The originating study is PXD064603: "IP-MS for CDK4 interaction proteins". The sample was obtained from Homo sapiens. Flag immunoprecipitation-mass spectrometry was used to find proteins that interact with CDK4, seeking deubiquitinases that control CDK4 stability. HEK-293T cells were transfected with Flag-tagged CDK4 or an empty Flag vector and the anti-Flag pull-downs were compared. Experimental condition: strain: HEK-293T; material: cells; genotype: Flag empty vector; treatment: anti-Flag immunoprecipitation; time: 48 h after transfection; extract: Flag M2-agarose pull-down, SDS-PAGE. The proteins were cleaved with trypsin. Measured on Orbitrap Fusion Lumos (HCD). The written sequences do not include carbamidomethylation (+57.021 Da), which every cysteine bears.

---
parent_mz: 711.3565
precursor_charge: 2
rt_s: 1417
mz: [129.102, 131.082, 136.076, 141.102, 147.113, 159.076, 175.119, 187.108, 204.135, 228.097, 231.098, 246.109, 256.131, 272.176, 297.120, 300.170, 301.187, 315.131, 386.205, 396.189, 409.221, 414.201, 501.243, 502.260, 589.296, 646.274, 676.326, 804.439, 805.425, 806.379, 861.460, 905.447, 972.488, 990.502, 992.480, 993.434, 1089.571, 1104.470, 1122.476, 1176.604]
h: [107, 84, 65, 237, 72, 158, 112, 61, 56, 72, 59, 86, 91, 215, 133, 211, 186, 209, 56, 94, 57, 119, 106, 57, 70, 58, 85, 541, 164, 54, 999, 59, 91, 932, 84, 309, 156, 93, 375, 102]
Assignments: 175.119 -> y1 +R | 409.221 -> y3 +YA | 804.439 -> y8 | 861.460 -> y9 +G | 990.502 -> y10 +E | 1089.571 -> y11 +V | 1176.604 -> y12 +S | 159.076 -> b2 +SA | 246.109 -> b3 +S | 972.488 -> y10-H2O | 228.097 -> b3-H2O | 315.131 -> b4-H2O | 414.201 -> b5-H2O | 131.082 -> a2 | 187.108 -> internal-SV | 136.076 -> Imm-Y
Best candidate: SASSVEGPGGALYAR (99%)
Chemical formula: C60H96N18O22 | Precursor error: +2.7 ppm | Intensity explained: 56% | Bonds covered: 8 of 14 | Organism: Homo sapiens | Measured neutral mass: 1420.698 Da